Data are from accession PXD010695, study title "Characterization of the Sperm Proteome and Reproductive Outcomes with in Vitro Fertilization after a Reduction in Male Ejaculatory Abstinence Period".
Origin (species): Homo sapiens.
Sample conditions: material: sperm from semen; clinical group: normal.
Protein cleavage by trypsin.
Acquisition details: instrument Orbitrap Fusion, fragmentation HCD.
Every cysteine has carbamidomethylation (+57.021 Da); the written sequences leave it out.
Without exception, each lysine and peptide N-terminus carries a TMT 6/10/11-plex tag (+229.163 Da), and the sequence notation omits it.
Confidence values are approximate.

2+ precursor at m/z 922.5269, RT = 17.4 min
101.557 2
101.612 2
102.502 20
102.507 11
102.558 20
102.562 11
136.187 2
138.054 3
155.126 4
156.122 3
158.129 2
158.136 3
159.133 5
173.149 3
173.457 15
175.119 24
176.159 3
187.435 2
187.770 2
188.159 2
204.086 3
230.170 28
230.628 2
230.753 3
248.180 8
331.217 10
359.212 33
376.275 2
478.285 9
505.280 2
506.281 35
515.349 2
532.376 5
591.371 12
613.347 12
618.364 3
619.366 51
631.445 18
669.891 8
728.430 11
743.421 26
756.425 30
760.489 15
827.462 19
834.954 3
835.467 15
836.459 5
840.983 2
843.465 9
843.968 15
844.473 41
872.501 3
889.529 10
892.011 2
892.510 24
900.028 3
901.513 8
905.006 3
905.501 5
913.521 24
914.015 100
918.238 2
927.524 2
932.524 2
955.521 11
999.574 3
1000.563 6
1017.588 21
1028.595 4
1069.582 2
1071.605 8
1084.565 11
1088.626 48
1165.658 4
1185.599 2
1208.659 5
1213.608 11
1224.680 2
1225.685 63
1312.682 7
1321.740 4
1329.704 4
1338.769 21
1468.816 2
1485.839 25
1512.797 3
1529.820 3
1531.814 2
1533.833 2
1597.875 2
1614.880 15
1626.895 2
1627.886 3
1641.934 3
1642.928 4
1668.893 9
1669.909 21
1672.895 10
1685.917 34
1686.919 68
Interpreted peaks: p-17^2 (914.015), y8 (1225.685), b3 (619.366), y7 (1088.626), b2 (506.281), b1 (359.212), b4 (756.425), tag ion (230.170), y10^2 (743.421), y10 (1485.839), p-18^2 (913.521), y1 (175.119), y9 (1338.769), y6 (1017.588), b5 (827.462), y3 (631.445), y4 (760.489), b10^2 (835.467), y8^2 (613.347), a3 (591.371), a4 (728.430), b6 (955.521), b7 (1084.565), b8 (1213.608), a1 (331.217), y5 (889.529), a2 (478.285), y7-17 (1071.605), y9^2 (669.891), b9 (1312.682), y6-17 (1000.563), y8-17 (1208.659), y2 (532.376), y9-17 (1321.740), y5-17 (872.501), y6-18 (999.574), y2-17 (515.349), y10-17 (1468.816), a6 (927.524)
Proposed peptide: EFLHAQEEVKR
Probability correct: 0.99
PTMs: only the fixed ones
Calculated mass: 1843.0358 Da
Share of listed intensity explained: 62%
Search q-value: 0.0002
From protein: 26S proteasome regulatory subunit 6B (PSMC4, P43686)
Position in protein: 71-81
Taxon: Homo sapiens
Residues the ladder does not order: none